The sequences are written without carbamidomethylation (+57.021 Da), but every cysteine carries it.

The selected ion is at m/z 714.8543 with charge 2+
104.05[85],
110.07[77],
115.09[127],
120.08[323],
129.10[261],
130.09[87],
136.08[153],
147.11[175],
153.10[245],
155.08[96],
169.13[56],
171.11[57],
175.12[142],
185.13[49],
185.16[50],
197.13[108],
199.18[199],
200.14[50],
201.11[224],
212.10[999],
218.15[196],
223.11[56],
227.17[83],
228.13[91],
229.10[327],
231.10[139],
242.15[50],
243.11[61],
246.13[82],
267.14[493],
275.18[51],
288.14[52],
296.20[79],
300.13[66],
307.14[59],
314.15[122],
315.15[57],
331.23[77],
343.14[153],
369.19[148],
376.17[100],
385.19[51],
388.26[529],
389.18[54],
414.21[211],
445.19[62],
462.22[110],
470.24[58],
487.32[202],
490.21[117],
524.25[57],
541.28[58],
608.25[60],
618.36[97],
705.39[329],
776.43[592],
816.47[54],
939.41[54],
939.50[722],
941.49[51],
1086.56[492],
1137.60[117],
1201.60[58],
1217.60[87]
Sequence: GGPMFYASMVGLAK
Reliability: very high, 99%
Modified residues: none
Mass error: -0.1 ppm
Explained intensity: 67%
From protein: Peroxisomal bifunctional enzyme (ehhadh, A0A8C4NT06)
Location: 657-670
Species: Dicentrarchus labrax
Neutral mass: 1427.694 Da
Residues the ladder does not order: G1-P3
Ions assigned: immonium M at 104.05; immonium F at 120.08; y1-H2O+ at 129.10; y1-NH3+ at 130.09; immonium Y at 136.08; y1+ at 147.11; GP internal at 155.08; GL internal at 171.11; LA internal at 185.13; y2-H2O+ at 200.14; PM-CO internal at 201.11; b3+ at 212.10; y2+ at 218.15; PM internal at 229.10; GLA internal at 242.15; MVG internal at 288.14; a4+ at 315.15; y3+ at 331.23; b4+ at 343.14; PMF internal at 376.17; y4+ at 388.26; ASMV internal at 389.18; a5+ at 462.22; y5+ at 487.32; b5+ at 490.21; y6+ at 618.36; y7+ at 705.39; y8+ at 776.43; y9+ at 939.50; y10+ at 1086.56; y11+ at 1217.60

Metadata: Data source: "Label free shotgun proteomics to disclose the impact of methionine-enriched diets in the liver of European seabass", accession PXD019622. The analysed material came from Dicentrarchus labrax. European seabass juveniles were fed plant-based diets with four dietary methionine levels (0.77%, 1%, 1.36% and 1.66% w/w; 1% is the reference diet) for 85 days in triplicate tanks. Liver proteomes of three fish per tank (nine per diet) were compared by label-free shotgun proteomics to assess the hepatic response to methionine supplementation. The sample: material: liver; time: 85 days of feeding. Proteolysis was carried out with trypsin. Spectra from Q Exactive.